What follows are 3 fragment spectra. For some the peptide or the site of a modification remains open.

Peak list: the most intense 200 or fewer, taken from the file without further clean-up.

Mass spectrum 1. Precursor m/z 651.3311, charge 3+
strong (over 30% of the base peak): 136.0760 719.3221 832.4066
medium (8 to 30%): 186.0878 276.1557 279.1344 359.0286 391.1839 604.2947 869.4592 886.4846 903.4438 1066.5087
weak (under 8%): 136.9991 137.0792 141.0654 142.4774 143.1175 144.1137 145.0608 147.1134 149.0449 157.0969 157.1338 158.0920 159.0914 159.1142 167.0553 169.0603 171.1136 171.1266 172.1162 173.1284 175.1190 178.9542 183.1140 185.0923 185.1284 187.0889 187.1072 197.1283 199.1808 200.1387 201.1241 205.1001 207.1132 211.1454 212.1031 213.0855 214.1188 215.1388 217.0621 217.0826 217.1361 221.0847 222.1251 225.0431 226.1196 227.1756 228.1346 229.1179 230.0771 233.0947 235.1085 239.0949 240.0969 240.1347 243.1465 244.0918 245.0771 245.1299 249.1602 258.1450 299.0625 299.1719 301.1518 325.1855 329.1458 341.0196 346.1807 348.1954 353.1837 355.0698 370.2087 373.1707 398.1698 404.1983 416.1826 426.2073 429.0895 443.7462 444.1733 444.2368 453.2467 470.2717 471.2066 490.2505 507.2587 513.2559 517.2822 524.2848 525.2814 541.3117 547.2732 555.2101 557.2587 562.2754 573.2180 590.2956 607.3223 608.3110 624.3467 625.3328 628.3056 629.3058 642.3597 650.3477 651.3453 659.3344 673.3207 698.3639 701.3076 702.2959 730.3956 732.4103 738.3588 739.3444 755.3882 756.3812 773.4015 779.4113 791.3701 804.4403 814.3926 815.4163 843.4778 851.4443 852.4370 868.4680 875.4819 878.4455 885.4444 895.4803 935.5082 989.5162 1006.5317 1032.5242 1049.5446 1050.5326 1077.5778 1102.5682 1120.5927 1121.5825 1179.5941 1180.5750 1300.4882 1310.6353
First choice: ANLAK(+27.99)TM(+15.99)LYAINGGVDEK
Certainty: 75%
Other candidates: ANLAKT(+27.99)M(+15.99)LYAINGGVDEK - 10%
The peaks do not settle the modification site.
Fragment assignments for the leading candidate:
mz,ion
147.1134,y1
276.1557,y2
391.1839,y3
490.2505,y4
547.2732,y5
604.2947,y6
186.0878,b2
299.1719,b3
370.2087,b4
444.2368,b8(2+)
1050.5326,b9
903.4438,b17(2+)
258.1450,y2-H2O
373.1707,y3-H2O
187.0889,y3-H2O(2+)
701.3076,y7-NH3
814.3926,y8-NH3
169.0603,b2-NH3
353.1837,b4-NH3
869.4592,b8-H2O
1032.5242,b9-H2O
158.0920,a2
214.1188,internal GGV
329.1458,internal GGVD
348.1954,internal LYA
136.0760,imm. Y
137.0792,imm. Y iso1

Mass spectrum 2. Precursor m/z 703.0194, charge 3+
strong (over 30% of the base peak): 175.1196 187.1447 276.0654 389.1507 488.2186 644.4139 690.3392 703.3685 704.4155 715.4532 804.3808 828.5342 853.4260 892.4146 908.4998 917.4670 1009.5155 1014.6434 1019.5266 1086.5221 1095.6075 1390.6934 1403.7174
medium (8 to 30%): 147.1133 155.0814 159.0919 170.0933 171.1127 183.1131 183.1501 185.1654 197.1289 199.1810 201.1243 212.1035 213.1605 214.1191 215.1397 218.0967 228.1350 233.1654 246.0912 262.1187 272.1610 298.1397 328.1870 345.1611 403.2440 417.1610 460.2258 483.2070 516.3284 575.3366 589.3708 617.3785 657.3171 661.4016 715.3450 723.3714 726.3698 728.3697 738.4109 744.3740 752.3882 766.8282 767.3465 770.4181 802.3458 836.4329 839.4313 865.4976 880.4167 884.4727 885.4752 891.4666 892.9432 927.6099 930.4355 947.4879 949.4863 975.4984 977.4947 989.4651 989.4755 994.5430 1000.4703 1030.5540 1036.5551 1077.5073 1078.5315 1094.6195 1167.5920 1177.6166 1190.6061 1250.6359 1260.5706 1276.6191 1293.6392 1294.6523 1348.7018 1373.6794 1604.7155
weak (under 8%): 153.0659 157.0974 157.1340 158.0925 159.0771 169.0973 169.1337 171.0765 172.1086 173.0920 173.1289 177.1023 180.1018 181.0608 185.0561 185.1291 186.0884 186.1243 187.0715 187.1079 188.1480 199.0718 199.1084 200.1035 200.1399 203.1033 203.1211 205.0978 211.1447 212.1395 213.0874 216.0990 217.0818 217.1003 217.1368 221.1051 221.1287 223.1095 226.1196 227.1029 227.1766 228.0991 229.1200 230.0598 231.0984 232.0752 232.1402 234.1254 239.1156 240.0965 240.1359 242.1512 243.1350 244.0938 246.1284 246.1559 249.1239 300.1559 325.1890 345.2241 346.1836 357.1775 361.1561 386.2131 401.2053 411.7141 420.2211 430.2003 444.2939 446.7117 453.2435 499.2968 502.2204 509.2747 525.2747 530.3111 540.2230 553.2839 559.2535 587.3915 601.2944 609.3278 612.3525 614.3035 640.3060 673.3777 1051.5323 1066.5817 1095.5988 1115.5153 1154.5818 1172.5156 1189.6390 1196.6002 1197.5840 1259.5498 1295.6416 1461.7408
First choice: EK(+57.02)LDNLC(+57.02)FIINC(+57.02)NLQR
Certainty: 45%
Other candidates: E(+57.02)KLDNLC(+57.02)FIINC(+57.02)NLQR - 20%; (+57.02)-EKLDNLC(+57.02)FIINC(+57.02)NLQR - 5%; EKLD(+57.02)NLC(+57.02)FIINC(+57.02)NLQR - 5%
The peaks do not settle the modification site.
Fragment assignments for the leading candidate:
mz,ion
175.1196,y1
530.3111,y4
690.3392,y5
804.3808,y6
917.4670,y7
1030.5540,y8
1177.6166,y9
657.3171,b5
770.4181,b6
930.4355,b7
1077.5073,b8
1190.6061,b9
158.0925,y1-NH3
298.1397,b2-NH3
525.2747,b4-H2O
640.3060,b5-NH3
752.3882,b6-H2O

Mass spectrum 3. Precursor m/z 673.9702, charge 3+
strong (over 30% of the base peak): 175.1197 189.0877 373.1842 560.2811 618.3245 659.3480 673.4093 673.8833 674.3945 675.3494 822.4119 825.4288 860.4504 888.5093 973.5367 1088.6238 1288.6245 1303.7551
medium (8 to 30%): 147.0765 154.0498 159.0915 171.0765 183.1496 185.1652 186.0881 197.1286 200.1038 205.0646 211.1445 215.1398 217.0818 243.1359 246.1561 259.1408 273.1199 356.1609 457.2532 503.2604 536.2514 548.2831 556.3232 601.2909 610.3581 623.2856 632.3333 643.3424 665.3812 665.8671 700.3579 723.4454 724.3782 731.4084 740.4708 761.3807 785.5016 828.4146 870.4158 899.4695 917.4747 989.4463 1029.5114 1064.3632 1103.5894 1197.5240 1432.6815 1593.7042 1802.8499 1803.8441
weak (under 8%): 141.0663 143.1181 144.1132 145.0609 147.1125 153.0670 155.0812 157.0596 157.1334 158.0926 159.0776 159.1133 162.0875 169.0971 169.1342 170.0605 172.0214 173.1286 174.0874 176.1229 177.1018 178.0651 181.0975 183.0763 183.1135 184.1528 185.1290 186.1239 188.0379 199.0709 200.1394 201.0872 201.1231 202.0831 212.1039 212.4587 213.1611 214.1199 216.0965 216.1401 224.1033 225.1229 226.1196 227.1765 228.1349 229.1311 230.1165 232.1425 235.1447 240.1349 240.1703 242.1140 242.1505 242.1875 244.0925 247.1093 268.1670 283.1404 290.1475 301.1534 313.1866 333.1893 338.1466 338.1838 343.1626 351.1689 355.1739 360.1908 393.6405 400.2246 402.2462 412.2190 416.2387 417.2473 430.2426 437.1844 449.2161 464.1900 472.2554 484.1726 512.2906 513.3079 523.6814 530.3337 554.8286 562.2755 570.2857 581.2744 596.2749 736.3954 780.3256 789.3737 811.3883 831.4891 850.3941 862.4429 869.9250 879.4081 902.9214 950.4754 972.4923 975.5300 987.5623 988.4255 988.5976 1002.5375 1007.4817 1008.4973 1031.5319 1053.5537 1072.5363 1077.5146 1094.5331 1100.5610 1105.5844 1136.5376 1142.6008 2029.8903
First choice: SEPIKGDVLNYDEVM(+15.99)DR plus an aluminium ion in place of three protons (+23.958 Da), site not determined
Certainty: 40%
Fragment assignments:
mz,ion
175.1197,y1
290.1475,y2
437.1844,y3
536.2514,y4
780.3256,y6
1593.7042,y13
1803.8441,y15
217.0818,b2
850.3941,b8
1077.5146,b10
158.0926,y1-NH3
273.1199,y2-NH3
373.1842,y3-CH4SO
472.2554,y4-CH4SO
199.0709,b2-H2O
189.0877,a2
176.1229,y1 iso1

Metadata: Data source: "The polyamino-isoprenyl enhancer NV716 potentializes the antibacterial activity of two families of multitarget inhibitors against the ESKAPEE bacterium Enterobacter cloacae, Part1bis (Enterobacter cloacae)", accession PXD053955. The sample comes from Enterobacter cloacae. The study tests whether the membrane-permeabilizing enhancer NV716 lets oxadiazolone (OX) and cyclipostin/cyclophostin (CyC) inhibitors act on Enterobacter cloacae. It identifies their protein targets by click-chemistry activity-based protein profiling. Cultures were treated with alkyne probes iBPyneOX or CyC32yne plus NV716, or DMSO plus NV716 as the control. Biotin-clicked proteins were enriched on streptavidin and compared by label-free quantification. Cleaved with trypsin. Mass spectrometer: Q Exactive Plus. Note that fragments of known charge are reported as if singly charged.